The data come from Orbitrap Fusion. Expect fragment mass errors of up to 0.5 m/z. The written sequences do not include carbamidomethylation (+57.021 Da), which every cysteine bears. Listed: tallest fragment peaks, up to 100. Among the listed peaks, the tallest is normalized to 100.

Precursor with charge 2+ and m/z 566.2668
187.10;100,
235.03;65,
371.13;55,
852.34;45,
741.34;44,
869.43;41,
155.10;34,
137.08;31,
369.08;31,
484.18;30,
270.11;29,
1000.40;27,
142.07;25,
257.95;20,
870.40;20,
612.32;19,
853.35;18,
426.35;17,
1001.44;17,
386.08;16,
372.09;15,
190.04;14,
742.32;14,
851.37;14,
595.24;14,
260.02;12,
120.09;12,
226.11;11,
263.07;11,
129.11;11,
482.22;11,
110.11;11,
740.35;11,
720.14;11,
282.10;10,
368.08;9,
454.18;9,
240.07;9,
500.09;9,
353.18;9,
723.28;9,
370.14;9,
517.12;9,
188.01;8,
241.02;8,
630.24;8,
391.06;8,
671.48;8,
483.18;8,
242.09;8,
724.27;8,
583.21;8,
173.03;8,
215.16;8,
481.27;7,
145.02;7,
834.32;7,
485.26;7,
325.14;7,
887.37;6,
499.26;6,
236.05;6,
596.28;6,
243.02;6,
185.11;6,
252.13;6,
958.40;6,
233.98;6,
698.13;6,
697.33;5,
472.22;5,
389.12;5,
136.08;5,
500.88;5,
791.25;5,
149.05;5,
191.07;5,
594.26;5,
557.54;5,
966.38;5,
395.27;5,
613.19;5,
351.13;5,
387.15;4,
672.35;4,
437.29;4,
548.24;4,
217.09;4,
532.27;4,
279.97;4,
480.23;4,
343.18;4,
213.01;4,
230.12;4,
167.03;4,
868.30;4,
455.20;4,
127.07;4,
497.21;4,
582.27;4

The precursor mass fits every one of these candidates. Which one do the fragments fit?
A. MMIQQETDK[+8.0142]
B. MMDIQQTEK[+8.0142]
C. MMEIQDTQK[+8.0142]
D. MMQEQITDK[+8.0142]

MMQEQITDK[+8.0142] (D). Tally of matched b and y ions: 8 for A, 5 for B, 8 for C and 12 for D.

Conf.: 0.99
Labelled peaks: 235.03 -> a2, 371.13 -> y3, 852.34 -> y7-NH3, 741.34 -> y6, 869.43 -> y7, 155.10 -> y1, 137.08 -> y1-H2O, 484.18 -> y4, 270.11 -> y2, 1000.40 -> y8, 870.40 -> y7 M+1, 612.32 -> y5, 853.35 -> y7-NH3 M+1, 1001.44 -> y8 M+1, 372.09 -> y3 M+1, 742.32 -> y6 M+1, 851.37 -> y7-H2O, 595.24 -> y5-NH3, 263.07 -> b2, 353.18 -> y3-H2O, 630.24 -> b5-H2O, 391.06 -> b3, 834.32 -> a7, 485.26 -> y4 M+1, 596.28 -> y5-NH3 M+1, 252.13 -> y2-H2O, 594.26 -> y5-H2O, 613.19 -> y5 M+1